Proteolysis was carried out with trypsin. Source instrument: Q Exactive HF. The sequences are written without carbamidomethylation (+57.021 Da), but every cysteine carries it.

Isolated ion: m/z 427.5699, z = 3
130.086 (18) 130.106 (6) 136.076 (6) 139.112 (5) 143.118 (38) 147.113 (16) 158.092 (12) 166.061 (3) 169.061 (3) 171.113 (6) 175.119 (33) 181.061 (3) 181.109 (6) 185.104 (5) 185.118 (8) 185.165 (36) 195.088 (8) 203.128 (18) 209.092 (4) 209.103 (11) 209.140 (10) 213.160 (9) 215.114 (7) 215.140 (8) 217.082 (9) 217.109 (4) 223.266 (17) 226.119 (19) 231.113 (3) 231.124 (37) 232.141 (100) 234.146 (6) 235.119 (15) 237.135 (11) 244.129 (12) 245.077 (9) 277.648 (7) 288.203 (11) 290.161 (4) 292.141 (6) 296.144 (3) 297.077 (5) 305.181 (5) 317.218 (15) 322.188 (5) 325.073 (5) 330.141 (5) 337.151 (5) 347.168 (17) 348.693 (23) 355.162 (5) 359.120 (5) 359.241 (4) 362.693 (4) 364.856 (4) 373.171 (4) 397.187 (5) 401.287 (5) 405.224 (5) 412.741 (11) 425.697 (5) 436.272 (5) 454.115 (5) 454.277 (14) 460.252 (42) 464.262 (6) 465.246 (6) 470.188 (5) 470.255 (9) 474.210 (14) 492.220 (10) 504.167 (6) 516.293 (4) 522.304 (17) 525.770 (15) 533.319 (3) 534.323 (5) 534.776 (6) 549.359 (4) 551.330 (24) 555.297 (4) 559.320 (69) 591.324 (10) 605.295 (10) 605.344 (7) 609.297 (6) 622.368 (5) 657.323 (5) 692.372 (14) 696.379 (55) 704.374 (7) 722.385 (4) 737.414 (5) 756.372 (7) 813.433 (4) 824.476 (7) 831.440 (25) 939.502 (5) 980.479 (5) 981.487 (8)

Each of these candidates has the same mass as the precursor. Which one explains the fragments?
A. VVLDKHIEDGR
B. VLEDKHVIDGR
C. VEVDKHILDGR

VLEDKHVIDGR, choice B. Ion matches (b and y): 4 for A, 15 for B and 5 for C.

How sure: almost certain
Peaks accounted for: y2 232.14, y5 559.32, y6 696.38, y4 460.25, a2 185.17, y1 175.12, y6²⁺ 348.69, y3 347.17, y9-H2O²⁺ 525.77, y1-NH3 158.09, DK internal 244.13, y7²⁺ 412.74, HV internal 237.14, HV-CO internal 209.14, y10²⁺ 591.32, ED-CO internal 217.08, b2 213.16, y8²⁺ 470.26, ED internal 245.08, y2-NH3 215.11, b6-H2O 704.37, y7 824.48, y9²⁺ 534.78, HVID internal 465.25, y8 939.50, y3-NH3 330.14, EDK-H2O internal 355.16, b6 722.39, EDK internal 373.17